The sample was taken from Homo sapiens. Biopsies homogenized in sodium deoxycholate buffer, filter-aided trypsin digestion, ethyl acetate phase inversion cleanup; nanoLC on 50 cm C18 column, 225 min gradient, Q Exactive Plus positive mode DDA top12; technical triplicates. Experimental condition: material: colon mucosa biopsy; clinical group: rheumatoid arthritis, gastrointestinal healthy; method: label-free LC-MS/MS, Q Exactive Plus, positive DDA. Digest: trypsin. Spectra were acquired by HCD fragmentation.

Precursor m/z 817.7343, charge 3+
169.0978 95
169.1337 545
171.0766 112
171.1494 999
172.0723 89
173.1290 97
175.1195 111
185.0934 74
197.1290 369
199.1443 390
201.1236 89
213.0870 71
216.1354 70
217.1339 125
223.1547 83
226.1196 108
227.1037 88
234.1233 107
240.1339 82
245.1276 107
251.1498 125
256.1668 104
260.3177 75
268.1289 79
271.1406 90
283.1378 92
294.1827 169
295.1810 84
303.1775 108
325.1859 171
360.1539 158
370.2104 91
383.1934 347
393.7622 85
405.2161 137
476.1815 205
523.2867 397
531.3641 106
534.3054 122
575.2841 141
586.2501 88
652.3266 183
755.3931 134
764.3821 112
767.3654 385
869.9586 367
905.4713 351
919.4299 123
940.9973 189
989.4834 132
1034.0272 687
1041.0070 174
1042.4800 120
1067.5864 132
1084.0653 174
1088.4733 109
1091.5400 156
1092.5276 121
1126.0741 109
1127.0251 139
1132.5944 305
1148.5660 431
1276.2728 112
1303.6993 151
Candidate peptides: {"VVGNPFDSKTEQGPQVDETQFK via the M+1 peak": "65%", "VVGNPFDSKTEQ[Deamidated]GPQVDETQFK": "20%", "something unlisted": "15%"}
Protein's organism: Homo sapiens
Observed mass: 2450.181 Da (M+1 peak)
Assigned peaks under the best match:
- a_2, 171.1494
- b_2, 199.1443
- b_3, 256.1668
- VGN internal, 271.1406
- y_2, 294.1827
- PQV internal, 325.1859
- b_4, 370.2104
- y_3-17, 405.2161
- y_4, 523.2867
- PFDSK internal, 575.2841
- y_5, 652.3266
- y_6, 767.3654
- y_18^2, 1041.0070
- y_9, 1091.5400
- y_10, 1148.5660